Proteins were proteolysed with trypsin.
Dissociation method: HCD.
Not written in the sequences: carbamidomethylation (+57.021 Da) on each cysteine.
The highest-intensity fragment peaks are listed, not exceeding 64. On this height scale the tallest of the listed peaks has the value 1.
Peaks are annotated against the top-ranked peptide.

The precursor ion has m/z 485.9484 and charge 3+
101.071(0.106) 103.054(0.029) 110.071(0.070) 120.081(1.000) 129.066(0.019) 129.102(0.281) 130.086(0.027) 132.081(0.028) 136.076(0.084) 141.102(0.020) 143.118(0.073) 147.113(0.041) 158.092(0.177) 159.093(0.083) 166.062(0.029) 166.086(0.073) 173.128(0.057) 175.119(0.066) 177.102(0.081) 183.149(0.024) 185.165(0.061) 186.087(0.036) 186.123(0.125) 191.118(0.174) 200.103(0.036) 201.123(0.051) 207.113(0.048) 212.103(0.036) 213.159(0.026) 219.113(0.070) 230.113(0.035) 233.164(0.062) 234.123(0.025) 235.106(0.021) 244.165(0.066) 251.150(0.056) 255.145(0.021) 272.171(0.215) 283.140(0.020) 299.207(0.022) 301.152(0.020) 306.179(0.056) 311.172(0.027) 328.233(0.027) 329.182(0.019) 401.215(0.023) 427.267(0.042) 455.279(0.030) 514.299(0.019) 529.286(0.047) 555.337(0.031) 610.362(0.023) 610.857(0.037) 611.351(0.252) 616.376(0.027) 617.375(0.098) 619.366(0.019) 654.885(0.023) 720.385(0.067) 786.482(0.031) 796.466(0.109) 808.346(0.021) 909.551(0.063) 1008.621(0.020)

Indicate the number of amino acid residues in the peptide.
Peptide length = 13 residues.

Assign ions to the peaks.
175.119 [y1], 272.171 [y2], 401.215 [y3], 514.299 [y4], 611.351 [y5], 306.179 [y5^2], 796.466 [y7], 909.551 [y8], 455.279 [y8^2], 1008.621 [y9], 555.337 [y10^2], 619.366 [y11^2], 654.885 [y12^2], 219.113 [b2], 158.092 [y1-NH3], 255.145 [y2-NH3], 610.362 [y11-H2O^2], 610.857 [y11-NH3^2], 191.118 [a2], 173.128 [internal-TV-CO], 185.165 [internal-VI-CO], 186.123 [internal-GK], 200.103 [internal-AQ], 201.123 [internal-TV], 212.103 [internal-QT-H2O], 213.159 [internal-VI], 230.113 [internal-QT], 283.140 [internal-AQT-H2O], 299.207 [internal-IGK], 301.152 [internal-AQT], 311.172 [internal-QTV-H2O], 329.182 [internal-QTV], 101.071 [imm Q], 120.081 [imm F]

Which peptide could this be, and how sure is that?
FAQTVIGKPIEPR [very strong, 99%]

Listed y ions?
y1, y2, y3, y4, y5, y7, y8, y9, y10, y11 and y12.